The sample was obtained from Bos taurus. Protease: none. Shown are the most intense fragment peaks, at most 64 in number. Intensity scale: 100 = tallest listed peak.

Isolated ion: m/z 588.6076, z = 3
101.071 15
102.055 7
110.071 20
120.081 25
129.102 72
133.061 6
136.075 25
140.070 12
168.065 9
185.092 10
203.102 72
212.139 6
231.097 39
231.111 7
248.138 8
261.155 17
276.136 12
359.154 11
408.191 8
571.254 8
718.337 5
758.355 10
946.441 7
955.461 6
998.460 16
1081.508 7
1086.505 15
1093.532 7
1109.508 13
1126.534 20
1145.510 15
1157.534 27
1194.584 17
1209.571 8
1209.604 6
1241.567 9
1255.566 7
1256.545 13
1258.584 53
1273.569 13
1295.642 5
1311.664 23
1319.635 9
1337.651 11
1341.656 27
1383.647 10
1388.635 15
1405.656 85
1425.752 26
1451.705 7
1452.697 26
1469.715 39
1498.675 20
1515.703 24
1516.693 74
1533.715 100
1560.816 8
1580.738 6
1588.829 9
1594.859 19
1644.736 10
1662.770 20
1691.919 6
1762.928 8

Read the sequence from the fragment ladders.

Since the precursor at m/z 588.6076 has charge 3+, its neutral mass is 1762.801 Da.

y series | from C-terminus | start H2O + H+ (19.018):
y1 133.061: +114.043 = N
y2 261.155: +128.094 = K
y3 408.191: +147.036 = M(+15.99)
y4 571.254: +163.063 = Y
y ion 955.461: +384.207 = a gap (residues unknown)
y ion 1086.505: +131.044 = M
y ion 1157.534: +71.029 = A
y ion 1258.584: +101.050 = T
y ion 1405.656: +147.072 = F
y ion 1533.715: +128.059 = Q
y ion 1662.770: +129.055 = E
The gap from the last y ion to the whole peptide (MH+) is 101.04, which corresponds to T

In the b series, reading runs from the N-terminus and begins at a proton (1.007):
b2 231.097: +230.090 = possibly E + T, or M + V
b3 359.154: +128.057 = Q

The steps fix TEQFTAM<gap 384.207>YM(+15.99)KN, where a mass stands for residues that they leave open.

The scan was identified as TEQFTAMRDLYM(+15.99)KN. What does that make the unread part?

RDL accounts for the 384.207 gap (calc. 384.212).
The whole peptide comes to 1762.802 Da, against 1762.801 measured.

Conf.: 99%
Explained peaks:
m/z 101.07: imm Q
m/z 102.06: imm E
m/z 120.08: imm F
m/z 133.06: y(1)
m/z 136.08: imm Y
m/z 203.10: a(2)
m/z 231.10: b(2)
m/z 248.14: internal QF-CO
m/z 261.16: y(2)
m/z 276.14: internal QF
m/z 359.15: b(3)
m/z 408.19: y(3)
m/z 571.25: y(4)
m/z 758.36: y(12)-H2O++
m/z 955.46: y(7)
m/z 1086.51: y(8)
m/z 1157.53: y(9)
m/z 1194.58: y(10)-CH4SO
m/z 1241.57: y(10)-NH3
m/z 1258.58: y(10)
m/z 1341.66: y(11)-CH4SO
m/z 1388.64: y(11)-NH3
m/z 1405.66: y(11)
m/z 1469.72: y(12)-CH4SO
m/z 1515.70: y(12)-H2O
m/z 1516.69: y(12)-NH3
m/z 1533.72: y(12)
m/z 1644.74: y(13)-H2O
m/z 1662.77: y(13)